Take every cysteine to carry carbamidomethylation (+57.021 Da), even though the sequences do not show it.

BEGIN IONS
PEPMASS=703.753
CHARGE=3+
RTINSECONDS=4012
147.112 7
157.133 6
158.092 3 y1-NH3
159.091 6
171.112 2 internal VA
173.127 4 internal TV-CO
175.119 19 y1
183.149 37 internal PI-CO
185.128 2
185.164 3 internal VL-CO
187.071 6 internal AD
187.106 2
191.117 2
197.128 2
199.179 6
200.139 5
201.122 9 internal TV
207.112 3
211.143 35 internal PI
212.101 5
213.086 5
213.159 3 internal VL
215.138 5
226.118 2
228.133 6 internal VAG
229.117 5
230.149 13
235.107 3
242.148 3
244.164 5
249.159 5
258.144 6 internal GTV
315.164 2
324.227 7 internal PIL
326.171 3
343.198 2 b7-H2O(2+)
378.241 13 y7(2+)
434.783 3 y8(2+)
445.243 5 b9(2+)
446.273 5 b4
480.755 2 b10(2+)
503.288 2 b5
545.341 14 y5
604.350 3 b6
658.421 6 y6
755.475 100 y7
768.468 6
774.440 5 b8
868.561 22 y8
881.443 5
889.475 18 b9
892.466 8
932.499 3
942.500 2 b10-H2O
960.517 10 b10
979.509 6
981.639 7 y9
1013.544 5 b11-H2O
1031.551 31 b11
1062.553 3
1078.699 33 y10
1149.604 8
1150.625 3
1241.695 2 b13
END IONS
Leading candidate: KFVAGTVADAAPILPISAVLR (prob. 99%)
PTMs: none
Formula: C98H165N25O26
Monoisotopic mass: 2108.2358 Da
Bonds covered: 13 of 20
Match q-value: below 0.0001
Source protein: protein-synthesizing GTPase (PHATRDRAFT_42307, B7GB16)
Residues: 192-212
Precursor neutral mass: 2108.237 Da
Order not fixed by the main ion series: K1-A4, V7-A8, S17-L20

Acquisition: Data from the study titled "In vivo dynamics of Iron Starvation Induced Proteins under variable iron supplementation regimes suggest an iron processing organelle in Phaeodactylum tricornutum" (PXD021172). Source species: Phaeodactylum tricornutum. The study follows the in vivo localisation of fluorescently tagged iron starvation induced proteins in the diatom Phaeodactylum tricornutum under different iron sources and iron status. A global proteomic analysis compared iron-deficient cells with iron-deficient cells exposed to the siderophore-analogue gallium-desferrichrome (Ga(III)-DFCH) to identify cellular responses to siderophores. Recorded for this sample: material: cells. The protein sample was treated with trypsin for digestion. Tandem mass spectra were obtained on Q Exactive Plus.